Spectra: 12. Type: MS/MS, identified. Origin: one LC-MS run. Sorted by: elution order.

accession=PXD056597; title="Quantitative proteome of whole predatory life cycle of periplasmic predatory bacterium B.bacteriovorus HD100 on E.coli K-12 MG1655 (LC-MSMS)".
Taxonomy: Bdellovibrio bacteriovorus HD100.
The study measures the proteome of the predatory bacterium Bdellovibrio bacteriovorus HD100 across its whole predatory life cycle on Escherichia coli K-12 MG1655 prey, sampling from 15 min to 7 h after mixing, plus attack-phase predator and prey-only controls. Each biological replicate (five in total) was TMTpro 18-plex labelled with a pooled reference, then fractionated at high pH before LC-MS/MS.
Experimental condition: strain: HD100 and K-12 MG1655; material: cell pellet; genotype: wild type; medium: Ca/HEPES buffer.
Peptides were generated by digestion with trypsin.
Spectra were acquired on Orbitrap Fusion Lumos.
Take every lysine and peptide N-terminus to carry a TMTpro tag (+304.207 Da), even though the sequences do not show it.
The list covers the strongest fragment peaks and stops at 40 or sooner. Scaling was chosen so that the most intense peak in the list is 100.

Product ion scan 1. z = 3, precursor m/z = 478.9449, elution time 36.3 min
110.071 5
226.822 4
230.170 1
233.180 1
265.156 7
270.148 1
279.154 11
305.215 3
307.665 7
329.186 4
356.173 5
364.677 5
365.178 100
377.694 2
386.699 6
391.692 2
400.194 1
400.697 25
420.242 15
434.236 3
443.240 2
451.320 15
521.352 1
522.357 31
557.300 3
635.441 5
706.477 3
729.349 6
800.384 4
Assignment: DHGDAIAK
Conf.: near certain
Modifications: only the fixed ones
Calculated monoisotopic mass: 1433.8124 Da
Error: +0.3 ppm
Bonds covered: 7 of 7
Measured neutral mass: 1433.813 Da
Peak labels: {"immonium H": 110.071, "b2-18^2+": 270.148, "b2^2+": 279.154, "cleaved tag": 305.215, "b3^2+": 307.665, "b4-18^2+": 356.173, "b4^2+": 365.178, "b5-18^2+": 391.692, "b5^2+": 400.697, "b1": 420.242, "y1": 451.320, "y2": 522.357, "b2": 557.300, "y3": 635.441, "y4": 706.477, "b4": 729.349, "b5": 800.384}

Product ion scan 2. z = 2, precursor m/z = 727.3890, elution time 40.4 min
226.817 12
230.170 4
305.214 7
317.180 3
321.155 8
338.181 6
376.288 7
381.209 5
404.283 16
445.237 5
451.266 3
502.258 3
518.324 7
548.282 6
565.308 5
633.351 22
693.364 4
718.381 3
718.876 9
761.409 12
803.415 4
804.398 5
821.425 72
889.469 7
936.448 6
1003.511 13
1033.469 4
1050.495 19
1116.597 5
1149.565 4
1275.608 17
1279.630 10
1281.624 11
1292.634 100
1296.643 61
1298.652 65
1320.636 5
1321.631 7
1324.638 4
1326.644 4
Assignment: VNDQQNIYR
Conf.: near certain
Modifications: only the fixed ones
Calculated monoisotopic mass: 1452.7646 Da
Error: -0.8 ppm
Bonds covered: 7 of 8
Measured neutral mass: 1452.763 Da
Peak labels: {"cleaved tag": 305.214, "y2-17": 321.155, "y2": 338.181, "a1": 376.288, "b1": 404.283, "y3": 451.266, "b2": 518.324, "y4-17": 548.282, "y4": 565.308, "b3": 633.351, "y5": 693.364, "precursor-18^2+": 718.381, "precursor-17^2+": 718.876, "b4": 761.409, "y6-17": 804.398, "y6": 821.425, "b5": 889.469, "y7": 936.448, "b6": 1003.511, "y8-17": 1033.469, "y8": 1050.495, "b7": 1116.597}

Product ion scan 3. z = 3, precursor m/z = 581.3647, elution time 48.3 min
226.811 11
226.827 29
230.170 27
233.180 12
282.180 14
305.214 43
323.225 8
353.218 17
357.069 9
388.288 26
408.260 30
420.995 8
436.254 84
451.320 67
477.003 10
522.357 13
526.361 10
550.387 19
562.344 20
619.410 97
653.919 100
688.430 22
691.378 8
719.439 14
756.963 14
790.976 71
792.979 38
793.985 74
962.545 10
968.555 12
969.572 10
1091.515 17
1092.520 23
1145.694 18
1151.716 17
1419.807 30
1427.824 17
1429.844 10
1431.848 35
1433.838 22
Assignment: MPSAKPAK
Conf.: near certain
Modifications: only the fixed ones
Calculated monoisotopic mass: 1741.0742 Da
Error: -1.1 ppm
Bonds covered: 5 of 7
Measured neutral mass: 1741.072 Da
Peak labels: {"cleaved tag": 305.214, "a1": 408.260, "b1": 436.254, "y1": 451.320, "y2": 522.357, "y4^2+": 526.361, "b5^2+": 562.344, "y3": 619.410, "y7^2+": 653.919, "int(PSAK)": 688.430, "b4": 691.378}

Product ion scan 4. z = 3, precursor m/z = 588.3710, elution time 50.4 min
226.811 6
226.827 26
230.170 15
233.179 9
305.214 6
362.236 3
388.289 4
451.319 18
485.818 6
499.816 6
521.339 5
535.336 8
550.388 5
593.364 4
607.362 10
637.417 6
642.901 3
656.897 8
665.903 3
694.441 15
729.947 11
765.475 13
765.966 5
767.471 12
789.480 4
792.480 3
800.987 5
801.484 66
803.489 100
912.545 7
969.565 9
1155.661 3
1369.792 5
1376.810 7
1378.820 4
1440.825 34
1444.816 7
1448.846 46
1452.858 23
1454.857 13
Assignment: GKGFAGSVK
Conf.: near certain
Modifications: only the fixed ones
Calculated monoisotopic mass: 1762.0923 Da
Error: -0.6 ppm
Bonds covered: 8 of 8
Measured neutral mass: 1762.091 Da
Peak labels: {"cleaved tag": 305.214, "b1": 362.236, "y1": 451.319, "b4^2+": 499.816, "b5^2+": 535.336, "y2": 550.388, "b7^2+": 607.362, "y3": 637.417, "b8^2+": 656.897, "y4": 694.441, "y5": 765.475, "y6": 912.545, "y7": 969.565}

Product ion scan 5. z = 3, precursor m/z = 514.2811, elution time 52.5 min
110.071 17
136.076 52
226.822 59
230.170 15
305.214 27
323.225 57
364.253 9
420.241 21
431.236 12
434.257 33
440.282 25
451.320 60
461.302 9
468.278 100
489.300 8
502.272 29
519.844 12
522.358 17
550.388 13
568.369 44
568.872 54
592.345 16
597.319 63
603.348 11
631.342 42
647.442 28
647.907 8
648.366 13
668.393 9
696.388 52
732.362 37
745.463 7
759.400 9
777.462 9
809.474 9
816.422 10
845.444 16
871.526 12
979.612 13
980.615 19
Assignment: EYVLTEAQQR
Conf.: near certain
Modifications: only the fixed ones
Calculated monoisotopic mass: 1539.8218 Da
Error: -0.2 ppm
Bonds covered: 6 of 9
Measured neutral mass: 1539.821 Da
Peak labels: {"immonium Y": 136.076, "cleaved tag": 305.214, "y3": 431.236, "b1": 434.257, "y4": 502.272, "b2": 597.319, "a3": 668.393, "b3": 696.388, "y6": 732.362, "b4": 809.474, "y7": 845.444}

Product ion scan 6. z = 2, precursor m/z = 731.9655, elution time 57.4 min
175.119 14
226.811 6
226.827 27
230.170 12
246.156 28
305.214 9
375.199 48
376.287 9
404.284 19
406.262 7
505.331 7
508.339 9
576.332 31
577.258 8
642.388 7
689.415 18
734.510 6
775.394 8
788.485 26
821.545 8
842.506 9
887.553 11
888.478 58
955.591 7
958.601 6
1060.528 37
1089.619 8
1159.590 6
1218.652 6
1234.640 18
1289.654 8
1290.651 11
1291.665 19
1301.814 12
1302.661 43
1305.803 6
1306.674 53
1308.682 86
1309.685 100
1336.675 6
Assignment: TVHSLLGK
Conf.: very likely
Modifications: only the fixed ones
Calculated monoisotopic mass: 1461.9164 Da
Error: +0.0 ppm
Bonds covered: 6 of 7
Measured neutral mass: 1461.916 Da
Peak labels: {"cleaved tag": 305.214, "b1": 406.262, "b2": 505.331, "y2": 508.339, "b3": 642.388, "y4": 734.510, "y5": 821.545, "b5": 842.506, "b6": 955.591, "y6": 958.601}
Another precursor seems to contribute: VGDIVVSDEAR, 2+, precursor 732.40. Ions: y1 175.119, y2 246.156, y3 375.199, b3 576.332, y5 577.258, b4 689.415, y7 775.394, b5 788.485, b6 887.553, y8 888.478, y10 1060.528, b9 1218.652

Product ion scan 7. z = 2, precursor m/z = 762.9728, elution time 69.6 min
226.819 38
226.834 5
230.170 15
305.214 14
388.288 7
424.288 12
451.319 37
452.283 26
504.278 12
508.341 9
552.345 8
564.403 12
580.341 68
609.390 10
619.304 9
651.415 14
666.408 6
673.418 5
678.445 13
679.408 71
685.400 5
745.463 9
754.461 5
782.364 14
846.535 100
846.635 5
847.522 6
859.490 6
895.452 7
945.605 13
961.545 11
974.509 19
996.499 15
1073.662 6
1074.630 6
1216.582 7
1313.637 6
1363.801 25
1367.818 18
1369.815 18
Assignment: FQVPANIK
Conf.: near certain
Modifications: only the fixed ones
Calculated monoisotopic mass: 1523.9321 Da
Error: -0.7 ppm
Bonds covered: 6 of 7
Measured neutral mass: 1523.931 Da
Peak labels: {"cleaved tag": 305.214, "a1": 424.288, "y1": 451.319, "b1": 452.283, "a2": 552.345, "y2": 564.403, "b2": 580.341, "a3": 651.415, "y3": 678.445, "b3": 679.408, "precursor-17^2+": 754.461, "y5": 846.535, "y6": 945.605, "b6": 961.545, "y7": 1073.662, "b7": 1074.630}

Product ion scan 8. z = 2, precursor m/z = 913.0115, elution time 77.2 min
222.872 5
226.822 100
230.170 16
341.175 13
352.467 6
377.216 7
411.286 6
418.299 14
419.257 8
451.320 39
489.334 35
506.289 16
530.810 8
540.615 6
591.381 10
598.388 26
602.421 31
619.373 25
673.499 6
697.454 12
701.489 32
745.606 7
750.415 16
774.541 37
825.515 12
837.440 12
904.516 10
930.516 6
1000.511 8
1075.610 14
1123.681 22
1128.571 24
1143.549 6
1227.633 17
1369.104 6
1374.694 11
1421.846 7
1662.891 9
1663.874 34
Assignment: NSLMSYQVFK
Conf.: near certain
Modifications: only the fixed ones
Calculated monoisotopic mass: 1824.0101 Da
Error: -0.9 ppm
Bonds covered: 9 of 9
Measured neutral mass: 1824.008 Da
Peak labels: {"b1": 419.257, "y1": 451.320, "b2": 506.289, "a3": 591.381, "y2": 598.388, "b3": 619.373, "y3": 697.454, "b4": 750.415, "y4": 825.515, "b5": 837.440, "b6": 1000.511, "y6": 1075.610, "b7": 1128.571, "b8": 1227.633, "b9": 1374.694}
Another precursor seems to contribute: LAIVPDHPLLK, 2+, precursor 912.58. Ions: b2 489.334, b3 602.421, b4 701.489, y4 774.541, y7 1123.681

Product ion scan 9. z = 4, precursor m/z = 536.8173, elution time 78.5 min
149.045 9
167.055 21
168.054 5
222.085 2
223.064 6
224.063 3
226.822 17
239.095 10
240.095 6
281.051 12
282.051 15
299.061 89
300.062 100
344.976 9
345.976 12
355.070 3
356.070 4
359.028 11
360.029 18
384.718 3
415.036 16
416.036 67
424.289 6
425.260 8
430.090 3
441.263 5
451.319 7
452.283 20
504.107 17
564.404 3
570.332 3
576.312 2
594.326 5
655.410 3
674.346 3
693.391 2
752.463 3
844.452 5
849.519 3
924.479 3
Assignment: HQPTLWNQISALK
Conf.: very likely
Modifications: only the fixed ones
Calculated monoisotopic mass: 2143.2399 Da
Error: +0.1 ppm
Bonds covered: 5 of 12
Measured neutral mass: 2143.240 Da
Peak labels: {"b4^2+": 384.718, "b5^2+": 441.263, "y1": 451.319, "y2": 564.404, "b2": 570.332}

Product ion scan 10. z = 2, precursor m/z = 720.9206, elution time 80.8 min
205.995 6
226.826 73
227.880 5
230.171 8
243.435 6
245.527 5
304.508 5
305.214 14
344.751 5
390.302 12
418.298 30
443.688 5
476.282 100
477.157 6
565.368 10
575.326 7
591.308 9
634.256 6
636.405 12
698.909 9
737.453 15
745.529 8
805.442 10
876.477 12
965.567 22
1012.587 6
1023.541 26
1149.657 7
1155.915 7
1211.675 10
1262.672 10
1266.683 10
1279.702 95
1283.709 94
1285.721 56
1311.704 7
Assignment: LFATLDTTVR
Conf.: near certain
Modifications: only the fixed ones
Calculated monoisotopic mass: 1439.8309 Da
Error: -2.9 ppm
Bonds covered: 6 of 9
Measured neutral mass: 1439.827 Da
Peak labels: {"cleaved tag": 305.214, "a1": 390.302, "b1": 418.298, "y4": 476.282, "b2": 565.368, "y5": 591.308, "b3": 636.405, "b4": 737.453, "y7": 805.442, "y8": 876.477, "b6": 965.567, "y9": 1023.541, "b8-18": 1149.657}

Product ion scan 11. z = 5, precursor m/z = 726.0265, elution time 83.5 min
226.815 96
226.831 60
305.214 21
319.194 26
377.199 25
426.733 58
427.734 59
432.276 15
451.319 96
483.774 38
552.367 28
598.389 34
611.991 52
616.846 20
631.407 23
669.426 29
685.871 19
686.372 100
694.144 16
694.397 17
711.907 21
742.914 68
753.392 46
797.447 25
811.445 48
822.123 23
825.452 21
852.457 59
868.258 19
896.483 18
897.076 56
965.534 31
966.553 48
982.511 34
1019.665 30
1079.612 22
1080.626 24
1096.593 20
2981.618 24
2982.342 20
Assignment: NEEKFDLHPDPTKPLVALAFK
Conf.: very likely
Modifications: only the fixed ones
Calculated monoisotopic mass: 3625.1026 Da
Error: -1.8 ppm
Bonds covered: 8 of 20
Measured neutral mass: 3625.096 Da
Peak labels: {"cleaved tag": 305.214, "y1": 451.319, "y2": 598.389, "b10^3+": 611.991, "int(PTK)": 631.407, "y3": 669.426, "b6^2+": 686.372, "b7^2+": 742.914, "b8^2+": 811.445, "b13^3+": 822.123, "y11^2+": 897.076}

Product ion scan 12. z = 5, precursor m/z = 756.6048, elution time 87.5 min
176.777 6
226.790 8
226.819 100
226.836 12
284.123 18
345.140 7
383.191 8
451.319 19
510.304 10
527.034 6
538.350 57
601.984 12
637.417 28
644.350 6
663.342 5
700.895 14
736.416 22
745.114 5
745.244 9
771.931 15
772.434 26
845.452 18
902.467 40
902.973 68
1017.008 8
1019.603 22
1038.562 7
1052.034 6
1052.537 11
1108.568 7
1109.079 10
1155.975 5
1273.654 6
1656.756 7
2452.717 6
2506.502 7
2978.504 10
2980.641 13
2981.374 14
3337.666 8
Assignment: TFAQDVALHIAAM[Oxidation]NPMAISSEQIPADVVSK
Conf.: very likely
Modifications: oxidation on M13
Calculated monoisotopic mass: 3777.9931 Da
Error: -1.4 ppm
Bonds covered: 13 of 29
Measured neutral mass: 3777.988 Da
Peak labels: {"int(PAD)": 284.123, "int(SEQ)": 345.140, "int(PADV)": 383.191, "y1": 451.319, "y7^2+": 510.304, "y2": 538.350, "y3": 637.417, "b9^2+": 644.350, "b10^2+": 700.895, "b11^2+": 736.416, "b12^2+": 771.931, "b12^2+ M+1": 772.434, "b13^2+": 845.452, "b14^2+": 902.467, "b14^2+ M+1": 902.973, "y7": 1019.603, "b17^2+": 1052.034, "y27^3+": 1052.537, "b18^2+": 1108.568, "b18^2+ M+1": 1109.079}